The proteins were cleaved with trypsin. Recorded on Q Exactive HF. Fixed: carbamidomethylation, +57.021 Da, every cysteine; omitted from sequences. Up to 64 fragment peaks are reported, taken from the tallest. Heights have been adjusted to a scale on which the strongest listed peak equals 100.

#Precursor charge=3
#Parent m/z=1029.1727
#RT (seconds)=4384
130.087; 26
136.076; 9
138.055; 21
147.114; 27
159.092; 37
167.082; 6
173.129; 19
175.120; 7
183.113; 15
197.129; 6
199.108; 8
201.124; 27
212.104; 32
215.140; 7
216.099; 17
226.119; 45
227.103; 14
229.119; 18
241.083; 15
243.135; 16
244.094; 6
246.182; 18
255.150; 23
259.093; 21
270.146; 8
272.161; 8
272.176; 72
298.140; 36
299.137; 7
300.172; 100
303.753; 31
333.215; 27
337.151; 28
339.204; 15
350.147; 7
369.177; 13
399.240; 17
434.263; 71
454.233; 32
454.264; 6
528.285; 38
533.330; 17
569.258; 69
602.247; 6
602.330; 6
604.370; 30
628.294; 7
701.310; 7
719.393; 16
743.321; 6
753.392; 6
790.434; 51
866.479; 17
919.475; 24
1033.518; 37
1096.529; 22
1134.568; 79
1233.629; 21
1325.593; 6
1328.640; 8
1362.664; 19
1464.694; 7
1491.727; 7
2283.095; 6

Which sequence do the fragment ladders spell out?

Precursor at m/z 1029.1727 and 3+, hence neutral mass 3084.496 Da.

The y-ion series, read from the C-terminus, with a start of 19.018 (water plus a proton):
y1 147.114: +128.096 = K
y2 246.182: +99.068 = V
y3 333.215: +87.033 = S
y4 434.263: +101.048 = T
y5 533.330: +99.067 = V
y6 604.370: +71.040 = A
y7 719.393: +115.023 = D
y8 790.434: +71.041 = A
y9 919.475: +129.041 = E
y10 1033.518: +114.043 = N
y11 1134.568: +101.050 = T
y12 1233.629: +99.061 = V
y13 1362.664: +129.035 = E
Subtracting the last y ion from MH+: 1722.84 = a gap, not read here

b ladder as read from the N-terminus, with a proton (1.007) as the base:
b2 300.172: +299.165 = possibly L/I + W
b3 399.240: +99.068 = V
b4 528.285: +129.045 = E
b6 753.392: +225.107 = possibly P + Q
b7 866.479: +113.087 = L/I
b9 1096.529: +230.050 = maybe D + D

Given the precursor mass, the b ion at 1096.529 and the y ion at 1362.664 break bonds that are 627.32 apart: a gap, not read here

These singly charged ions give only part of the sequence: <299.165>VE<225.107>L<230.050><627.32>EVTNEADAVTSVK. Read L as L or I.

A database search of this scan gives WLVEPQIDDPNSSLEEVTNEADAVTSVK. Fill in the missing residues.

- WL: calculated 299.163, observed 299.165
- PQ: calculated 225.111, observed 225.107
- DD: calculated 230.054, observed 230.050
- PNSSLE: calculated 627.286, observed 627.32
Whole peptide: calculated 3084.478 Da, measured 3084.496.

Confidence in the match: high, 99%
Explained peaks: y1-NH3+ (130.087); y1+ (147.114); immonium W (159.092); internal-SL-CO (173.129); internal-SL-H2O (183.113); internal-EP-CO (199.108); internal-SL (201.124); internal-PN (212.104); internal-LE-CO (215.140); internal-TN (216.099); internal-PQ (226.119); internal-EP (227.103); internal-VE (229.119); internal-EE-H2O (241.083); internal-LE (243.135); internal-NE (244.094); y2+ (246.182); internal-EE (259.093); internal-AVT (272.161); a2+ (272.176); internal-PNS (299.137); b2+ (300.172); y3+ (333.215); internal-PQI (339.204); b3+ (399.240); y4+ (434.263); internal-VEPQ (454.233); b4+ (528.285); y5+ (533.330); internal-PQIDD (569.258); y6+ (604.370); internal-PNSSLE (628.294); y7+ (719.393); b6+ (753.392); y8+ (790.434); b7+ (866.479); y9+ (919.475); y10+ (1033.518); b9+ (1096.529); y11+ (1134.568); y12+ (1233.629); y13+ (1362.664); y14+ (1491.727)